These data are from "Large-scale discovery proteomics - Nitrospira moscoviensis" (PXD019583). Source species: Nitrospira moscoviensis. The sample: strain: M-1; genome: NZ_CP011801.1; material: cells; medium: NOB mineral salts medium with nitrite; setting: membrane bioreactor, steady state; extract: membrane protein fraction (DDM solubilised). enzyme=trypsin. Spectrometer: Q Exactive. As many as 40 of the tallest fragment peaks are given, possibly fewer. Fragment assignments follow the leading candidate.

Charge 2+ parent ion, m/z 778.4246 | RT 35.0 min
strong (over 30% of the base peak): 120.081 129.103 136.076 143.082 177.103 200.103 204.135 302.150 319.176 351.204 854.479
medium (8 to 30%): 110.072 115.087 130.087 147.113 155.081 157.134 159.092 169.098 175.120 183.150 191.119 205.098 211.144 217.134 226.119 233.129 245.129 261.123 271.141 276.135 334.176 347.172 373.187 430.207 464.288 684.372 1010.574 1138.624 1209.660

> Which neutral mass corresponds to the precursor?
M = (m/z − 1.00728) × 2 = 1554.835 Da.

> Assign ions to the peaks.
y1 +K: 147.113
y2 +G: 204.135
y3 +F: 351.204
y4 +I: 464.288
y6 +GY: 684.372
y8 +GI: 854.479
y10 +GV: 1010.574
y12 +GA: 1138.624
y13 +A: 1209.660
b2 +AA: 143.082
b3 +G: 200.103
b4 +F: 347.172
y1-H2O: 129.103
y1-NH3: 130.087
y3-NH3: 334.176
a2: 115.087
a4: 319.176
internal GF-CO: 177.103
internal GF: 205.098
internal AGF: 276.135
imm. F: 120.081
imm. Y: 136.076

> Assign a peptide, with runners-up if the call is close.
1. AAGFAGAGVGIGYIFGK | 90%